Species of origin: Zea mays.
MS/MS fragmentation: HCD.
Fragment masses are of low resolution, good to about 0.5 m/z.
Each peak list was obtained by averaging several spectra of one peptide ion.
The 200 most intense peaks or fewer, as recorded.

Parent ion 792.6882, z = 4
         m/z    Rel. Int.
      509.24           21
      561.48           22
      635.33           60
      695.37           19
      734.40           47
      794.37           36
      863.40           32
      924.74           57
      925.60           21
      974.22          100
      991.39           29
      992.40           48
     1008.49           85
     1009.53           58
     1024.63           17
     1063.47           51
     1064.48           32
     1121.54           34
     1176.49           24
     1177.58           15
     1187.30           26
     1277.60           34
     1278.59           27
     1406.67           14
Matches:
- VPTPNVSVVDLVVQ[+0.9840]VSKKTLAEEVNQAFR - likely
- VPTPN[+0.9840]VSVVDLVVQVSKKTLAEEVNQAFR - unlikely
Same sequence; the site is what is uncertain.
Protein match: Glyceraldehyde-3-phosphate dehydrogenase A, chloroplastic (GAPA, P09315)
Position in protein: 302-330
Taxon: Zea mays
Fragment assignments (best match): 509.24 b5 | 561.48 b11²⁺ | 635.33 y5 | 695.37 b7 | 734.40 y6 | 863.40 y7 | 924.74 y16²⁺ | 974.22 y17²⁺ | 991.39 y27³⁺ or b10-NH3 | 992.40 y8 | 1008.49 b10 | 1009.53 b10 13C | 1063.47 y9 | 1064.48 y9 13C | 1121.54 b11 | 1176.49 y10 | 1177.58 y10 13C | 1277.60 y11 | 1278.59 y11 13C